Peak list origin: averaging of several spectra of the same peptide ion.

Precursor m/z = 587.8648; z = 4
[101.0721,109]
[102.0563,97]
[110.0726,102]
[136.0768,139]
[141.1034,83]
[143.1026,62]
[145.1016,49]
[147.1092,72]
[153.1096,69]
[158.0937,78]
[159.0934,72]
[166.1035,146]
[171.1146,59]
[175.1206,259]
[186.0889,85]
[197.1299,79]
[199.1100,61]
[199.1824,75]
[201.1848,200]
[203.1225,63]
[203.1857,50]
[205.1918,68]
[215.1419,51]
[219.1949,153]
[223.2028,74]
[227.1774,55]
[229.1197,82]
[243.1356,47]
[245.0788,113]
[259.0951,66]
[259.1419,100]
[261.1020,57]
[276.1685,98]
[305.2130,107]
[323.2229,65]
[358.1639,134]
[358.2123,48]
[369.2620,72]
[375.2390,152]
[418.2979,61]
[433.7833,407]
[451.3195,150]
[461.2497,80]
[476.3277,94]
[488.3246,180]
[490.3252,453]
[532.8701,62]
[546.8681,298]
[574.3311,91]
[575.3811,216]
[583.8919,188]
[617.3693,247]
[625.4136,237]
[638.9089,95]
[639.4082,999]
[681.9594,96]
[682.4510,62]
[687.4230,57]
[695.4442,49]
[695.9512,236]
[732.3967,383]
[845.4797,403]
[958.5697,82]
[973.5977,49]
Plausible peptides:
#1 (+304.21)-K(+304.21)ELLGQLLLDEIVTR - 99%
Modified residues: an iTRAQ 8-plex tag on the N-terminus and an iTRAQ 8-plex tag on K1; Chemical formula: C92[13C]14H186N26[15N]2O30; Calculated monoisotopic mass: 2347.4300 Da; Share of listed intensity explained: 65%; Bonds covered: 14 of 14; Source protein: Coenzyme A biosynthesis bifunctional protein CoaBC (coaBC, P0ABQ0)
Peak assignments:
- b6^2, 639.41
- b3^2, 490.33
- b2^2, 433.78
- y7, 845.48
- y6, 732.40
- b4^2, 546.87
- y1, 175.12
- y5, 617.37
- b7^2, 695.95
- b5^2, 575.38
- y4, 488.32
- y3, 375.24
- LDE internal, 358.16
- DE internal, 245.08
- imm Q, 101.07
- cleaved tag, 305.21
- y2-NH3, 259.14
- y2, 276.17
- imm E, 102.06
- GQ internal, 186.09
- y8, 958.57
- LD internal, 229.12
- y1-NH3, 158.09
- LL-CO internal, 199.18
- b1^2, 369.26
- LG internal, 171.11
- LL internal, 227.18
- EL-CO internal, 215.14
- y3-NH3, 358.21
- EL internal, 243.14

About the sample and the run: Source species: Escherichia coli. Fragmentation was carried out by HCD.